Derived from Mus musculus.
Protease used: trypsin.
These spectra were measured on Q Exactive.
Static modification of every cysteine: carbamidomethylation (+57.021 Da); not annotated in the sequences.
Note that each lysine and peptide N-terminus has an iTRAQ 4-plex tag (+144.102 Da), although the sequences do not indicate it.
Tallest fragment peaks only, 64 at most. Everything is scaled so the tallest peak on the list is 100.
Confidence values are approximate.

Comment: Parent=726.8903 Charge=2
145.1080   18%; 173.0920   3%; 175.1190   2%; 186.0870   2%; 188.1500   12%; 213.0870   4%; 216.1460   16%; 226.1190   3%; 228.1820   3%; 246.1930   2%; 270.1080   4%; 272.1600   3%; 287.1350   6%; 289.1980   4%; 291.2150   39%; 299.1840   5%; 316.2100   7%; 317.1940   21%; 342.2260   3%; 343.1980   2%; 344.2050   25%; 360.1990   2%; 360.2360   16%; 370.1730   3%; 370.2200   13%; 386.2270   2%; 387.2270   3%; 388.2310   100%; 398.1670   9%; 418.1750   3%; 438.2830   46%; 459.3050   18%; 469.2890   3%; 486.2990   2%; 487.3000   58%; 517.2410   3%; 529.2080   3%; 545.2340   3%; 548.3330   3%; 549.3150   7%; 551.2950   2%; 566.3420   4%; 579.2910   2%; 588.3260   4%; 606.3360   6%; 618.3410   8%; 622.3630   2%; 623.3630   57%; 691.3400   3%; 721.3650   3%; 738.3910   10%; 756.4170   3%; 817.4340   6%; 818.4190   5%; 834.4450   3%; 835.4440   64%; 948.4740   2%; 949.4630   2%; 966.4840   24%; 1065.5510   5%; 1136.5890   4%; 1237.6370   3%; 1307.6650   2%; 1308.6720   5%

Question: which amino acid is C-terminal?
That is lysine (K).

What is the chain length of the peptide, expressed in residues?
The peptide is 11 residues long.

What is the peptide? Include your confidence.
1) ATAVMPDGQFK [confident, 99%]

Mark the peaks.
y1+ at 291.22, y2+ at 438.28, y3+ at 566.34, y4+ at 623.36, y5+ at 738.39, y6+ at 835.44, y7+ at 966.48, y8+ at 1065.55, y9+ at 1136.59, y10+ at 1237.64, b1+ at 216.15, b2+ at 317.19, b3+ at 388.23, b4+ at 487.30, b5+ at 618.34, y3-H2O+ at 548.33, y3-NH3+ at 549.32, y4-NH3+ at 606.34, y5-NH3+ at 721.37, y6-H2O+ at 817.43, y6-NH3+ at 818.42, y7-H2O+ at 948.47, y7-NH3+ at 949.46, b2-H2O+ at 299.18, b3-H2O+ at 370.22, b4-H2O+ at 469.29, a1+ at 188.15, a2+ at 289.20, a3+ at 360.24, a4+ at 459.31, internal-TA at 173.09, internal-GQ at 186.09, internal-PD at 213.09, internal-PDG at 270.11, internal-TAV at 272.16, internal-PDGQ at 398.17, internal-PDGQF at 545.23, whole tag at 145.11

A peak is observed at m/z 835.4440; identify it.
The annotation at m/z 835.4440 is y6+, which stands for the last 6 residues (PDGQFK), charge 1+.

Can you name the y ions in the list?
y1, y2, y3, y4, y5, y6, y7, y8, y9 and y10.

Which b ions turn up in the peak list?
b1, b2, b3, b4 and b5.

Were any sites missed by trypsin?
It has none.